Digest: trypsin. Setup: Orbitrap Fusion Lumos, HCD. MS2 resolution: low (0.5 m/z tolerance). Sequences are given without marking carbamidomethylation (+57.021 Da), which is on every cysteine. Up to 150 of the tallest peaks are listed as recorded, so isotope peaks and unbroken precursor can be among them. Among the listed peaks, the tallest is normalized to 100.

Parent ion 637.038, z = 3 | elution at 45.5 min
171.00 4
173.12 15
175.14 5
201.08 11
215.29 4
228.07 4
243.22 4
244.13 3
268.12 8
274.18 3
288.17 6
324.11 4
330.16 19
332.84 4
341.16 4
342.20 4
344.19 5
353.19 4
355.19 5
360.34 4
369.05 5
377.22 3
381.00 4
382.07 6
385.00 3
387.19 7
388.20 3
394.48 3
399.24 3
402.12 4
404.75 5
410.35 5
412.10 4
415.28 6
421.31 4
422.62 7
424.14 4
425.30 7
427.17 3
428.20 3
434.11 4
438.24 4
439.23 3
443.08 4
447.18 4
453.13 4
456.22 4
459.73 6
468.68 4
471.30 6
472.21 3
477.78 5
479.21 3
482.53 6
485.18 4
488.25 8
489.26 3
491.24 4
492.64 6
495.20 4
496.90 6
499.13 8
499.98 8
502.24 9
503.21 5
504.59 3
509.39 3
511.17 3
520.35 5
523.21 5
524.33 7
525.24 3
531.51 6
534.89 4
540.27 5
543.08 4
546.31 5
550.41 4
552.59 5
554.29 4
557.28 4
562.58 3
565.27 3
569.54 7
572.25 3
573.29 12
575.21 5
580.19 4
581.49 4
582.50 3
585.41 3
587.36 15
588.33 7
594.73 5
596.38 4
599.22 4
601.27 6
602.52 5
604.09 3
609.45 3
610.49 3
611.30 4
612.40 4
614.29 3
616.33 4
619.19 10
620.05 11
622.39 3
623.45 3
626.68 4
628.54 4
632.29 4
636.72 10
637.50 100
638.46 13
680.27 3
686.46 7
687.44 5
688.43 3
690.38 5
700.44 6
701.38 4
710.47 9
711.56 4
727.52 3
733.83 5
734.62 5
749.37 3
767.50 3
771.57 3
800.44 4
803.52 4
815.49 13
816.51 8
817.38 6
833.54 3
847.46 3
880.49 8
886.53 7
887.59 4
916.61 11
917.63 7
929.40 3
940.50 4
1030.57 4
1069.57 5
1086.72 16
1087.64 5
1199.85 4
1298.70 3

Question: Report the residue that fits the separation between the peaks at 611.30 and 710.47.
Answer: Gap of 99.17 observed, consistent with residue mass 99.07 for valine (V).

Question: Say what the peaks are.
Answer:
mz,ion
360.34,y3+
488.25,y4+
587.36,y5+
700.44,y6+
815.49,y7+
916.61,y8+
1086.72,y10+
1298.70,y12+
201.08,b2+
330.16,b3+
540.27,b5+
611.30,b6+
710.47,b7+
880.49,b9+
342.20,y3-H2O+
173.12,a2+
489.26,y4+ iso1
588.33,y5+ iso1
816.51,y7+ iso1
917.63,y8+ iso1
1087.64,y10+ iso1

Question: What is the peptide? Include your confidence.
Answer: SLEIPAVLGLTDIVQNVK
Conf.: almost certain
Could also be: none close

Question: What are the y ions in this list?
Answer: y3, y4, y5, y6, y7, y8, y10 and y12.

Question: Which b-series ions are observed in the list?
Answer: b2, b3, b5, b6, b7 and b9.